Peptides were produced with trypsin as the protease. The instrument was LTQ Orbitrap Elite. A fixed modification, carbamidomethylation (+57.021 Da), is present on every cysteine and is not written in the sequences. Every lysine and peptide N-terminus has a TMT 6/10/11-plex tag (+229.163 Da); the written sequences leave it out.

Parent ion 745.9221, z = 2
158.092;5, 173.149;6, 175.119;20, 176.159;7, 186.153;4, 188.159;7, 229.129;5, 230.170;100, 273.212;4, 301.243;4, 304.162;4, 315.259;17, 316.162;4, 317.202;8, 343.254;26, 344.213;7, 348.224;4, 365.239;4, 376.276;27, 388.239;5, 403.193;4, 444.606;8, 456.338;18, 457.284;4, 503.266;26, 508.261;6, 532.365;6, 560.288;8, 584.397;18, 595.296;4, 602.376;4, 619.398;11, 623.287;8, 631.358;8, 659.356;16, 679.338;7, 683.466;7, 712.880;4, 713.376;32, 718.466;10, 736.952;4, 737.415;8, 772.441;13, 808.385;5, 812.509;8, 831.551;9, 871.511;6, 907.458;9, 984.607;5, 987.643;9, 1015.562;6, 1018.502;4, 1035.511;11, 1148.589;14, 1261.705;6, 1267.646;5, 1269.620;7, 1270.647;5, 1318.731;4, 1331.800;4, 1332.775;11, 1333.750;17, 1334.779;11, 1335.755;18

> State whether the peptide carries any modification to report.
Nope.

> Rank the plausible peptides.
LLQVETASSSAR (high, 99%)

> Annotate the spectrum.
158.09 is y1-NH3; 175.12 is y1; 229.13 is y2-NH3; 230.17 is tag ion; 315.26 is a1; 316.16 is y3-NH3; 343.25 is b1; 403.19 is y4-NH3; 456.34 is b2; 584.40 is b3; 679.34 is y7; 683.47 is b4; 737.42 is p-NH3 2+; 808.39 is y8; 812.51 is b5; 907.46 is y9; 984.61 is b7; 1035.51 is y10; 1148.59 is y11